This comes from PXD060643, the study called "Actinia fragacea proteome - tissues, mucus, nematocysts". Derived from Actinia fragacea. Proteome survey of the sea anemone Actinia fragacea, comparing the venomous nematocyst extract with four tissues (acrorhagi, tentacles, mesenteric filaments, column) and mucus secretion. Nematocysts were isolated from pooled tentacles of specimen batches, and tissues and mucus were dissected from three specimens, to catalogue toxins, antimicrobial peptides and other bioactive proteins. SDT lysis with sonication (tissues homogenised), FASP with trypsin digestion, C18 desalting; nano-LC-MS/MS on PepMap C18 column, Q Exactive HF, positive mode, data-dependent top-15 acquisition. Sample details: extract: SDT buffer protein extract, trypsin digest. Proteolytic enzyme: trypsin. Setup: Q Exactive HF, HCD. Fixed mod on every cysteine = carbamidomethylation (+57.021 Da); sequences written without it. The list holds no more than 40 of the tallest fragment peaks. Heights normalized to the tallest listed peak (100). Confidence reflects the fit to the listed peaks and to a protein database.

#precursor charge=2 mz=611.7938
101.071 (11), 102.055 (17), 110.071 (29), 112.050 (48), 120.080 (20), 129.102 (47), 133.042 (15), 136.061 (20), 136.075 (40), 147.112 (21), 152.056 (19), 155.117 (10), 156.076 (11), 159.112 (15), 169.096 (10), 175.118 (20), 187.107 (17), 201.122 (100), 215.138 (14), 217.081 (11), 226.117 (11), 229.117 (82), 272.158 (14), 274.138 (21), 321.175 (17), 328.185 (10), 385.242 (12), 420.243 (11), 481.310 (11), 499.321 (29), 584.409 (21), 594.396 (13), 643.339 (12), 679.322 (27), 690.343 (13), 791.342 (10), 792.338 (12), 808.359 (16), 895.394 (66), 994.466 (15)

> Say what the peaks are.
y1 = 147.112 | y3 = 321.175 | y4 = 420.243 | y7 = 679.322 | y8 = 808.359 | y9 = 895.394 | y10 = 994.466 | b2 = 229.117 | b3 = 328.185 | y1-18 = 129.102 | y8-17 = 791.342 | a2 = 201.122 | VS-28 internal = 159.112 | VS-18 internal = 169.096 | VS internal = 187.107 | SE internal = 217.081 | VSS internal = 274.138 | imm. E = 102.055

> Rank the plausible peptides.
DLVSEGSDVSSK
Match probability: 99%
Other contenders: -

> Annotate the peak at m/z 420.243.
m/z 420.243 = y4; the last 4 residues (VSSK), charge 1+.

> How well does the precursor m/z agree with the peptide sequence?
Since the calculated m/z is 611.7935, the error works out to +0.5 ppm.

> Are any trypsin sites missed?
Zero.